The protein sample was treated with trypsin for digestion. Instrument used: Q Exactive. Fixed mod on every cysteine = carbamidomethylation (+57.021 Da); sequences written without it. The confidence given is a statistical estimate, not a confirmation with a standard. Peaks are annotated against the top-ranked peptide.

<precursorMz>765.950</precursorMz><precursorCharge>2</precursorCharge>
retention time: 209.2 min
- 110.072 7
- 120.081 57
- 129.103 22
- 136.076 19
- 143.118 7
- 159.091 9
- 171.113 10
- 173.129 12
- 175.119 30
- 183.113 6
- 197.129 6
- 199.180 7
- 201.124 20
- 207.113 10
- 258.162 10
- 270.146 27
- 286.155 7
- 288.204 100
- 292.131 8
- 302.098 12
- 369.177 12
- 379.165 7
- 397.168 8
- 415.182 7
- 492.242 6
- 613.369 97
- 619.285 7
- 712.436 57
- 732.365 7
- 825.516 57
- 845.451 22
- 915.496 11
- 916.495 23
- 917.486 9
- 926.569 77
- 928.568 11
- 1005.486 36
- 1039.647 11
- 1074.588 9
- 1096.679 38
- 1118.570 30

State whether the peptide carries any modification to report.
None.

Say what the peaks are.
y1: 175.119
y2: 288.204
y5: 613.369
y6: 712.436
y7: 825.516
y8: 926.569
y9: 1039.647
y10: 1096.679
b2: 201.124
b5: 492.242
b2-H2O: 183.113
b3-H2O: 270.146
a2: 173.129
int GL-CO: 143.118
int GL: 171.113
int VP: 197.129
int SFG: 292.131
int SSFG: 379.165
imm. F: 120.081

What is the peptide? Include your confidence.
1. LSSFGLTLVPLDIR 0.99

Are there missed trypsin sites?
None present.